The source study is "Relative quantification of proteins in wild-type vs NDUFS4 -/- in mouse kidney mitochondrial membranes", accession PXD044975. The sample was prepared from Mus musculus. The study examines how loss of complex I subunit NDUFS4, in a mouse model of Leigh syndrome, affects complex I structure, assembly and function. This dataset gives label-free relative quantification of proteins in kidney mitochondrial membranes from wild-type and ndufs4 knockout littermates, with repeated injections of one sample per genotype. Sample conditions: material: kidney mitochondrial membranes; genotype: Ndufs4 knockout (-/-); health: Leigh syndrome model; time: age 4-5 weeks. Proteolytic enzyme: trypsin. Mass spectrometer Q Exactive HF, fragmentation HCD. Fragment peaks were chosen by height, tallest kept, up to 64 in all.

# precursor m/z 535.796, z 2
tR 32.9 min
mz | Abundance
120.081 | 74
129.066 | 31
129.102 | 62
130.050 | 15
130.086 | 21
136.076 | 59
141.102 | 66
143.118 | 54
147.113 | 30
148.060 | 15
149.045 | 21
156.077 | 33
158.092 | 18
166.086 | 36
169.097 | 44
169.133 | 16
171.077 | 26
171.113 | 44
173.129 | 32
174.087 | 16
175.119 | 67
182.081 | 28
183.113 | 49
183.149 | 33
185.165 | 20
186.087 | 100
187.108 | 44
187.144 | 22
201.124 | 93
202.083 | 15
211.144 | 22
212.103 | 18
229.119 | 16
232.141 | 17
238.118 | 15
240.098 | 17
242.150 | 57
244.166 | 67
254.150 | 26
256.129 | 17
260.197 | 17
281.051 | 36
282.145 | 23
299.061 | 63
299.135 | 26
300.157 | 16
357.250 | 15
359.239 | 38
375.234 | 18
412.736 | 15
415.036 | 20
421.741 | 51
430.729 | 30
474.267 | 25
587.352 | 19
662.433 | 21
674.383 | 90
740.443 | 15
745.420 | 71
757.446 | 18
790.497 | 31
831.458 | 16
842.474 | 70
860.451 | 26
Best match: EVPASIDALR
Certainty: confident
Alternative assignments: n/a
Modifications: none | Calculated monoisotopic mass: 1069.5768 Da | Source protein: 2-Hydroxyacid oxidase 2 (Hao2, Q9NYQ2) | Protein's organism: Mus musculus | Precursor neutral mass: 1069.577 Da
Ion assignments:
158.09 y1-NH3
175.12 y1
201.12 a2
229.12 b2
238.12 PAS-H2O internal
256.13 PAS internal
300.16 IDA internal
359.24 y3
412.74 y8-H2O++
421.74 y8++
474.27 y4
587.35 y5
674.38 y6
745.42 y7
842.47 y8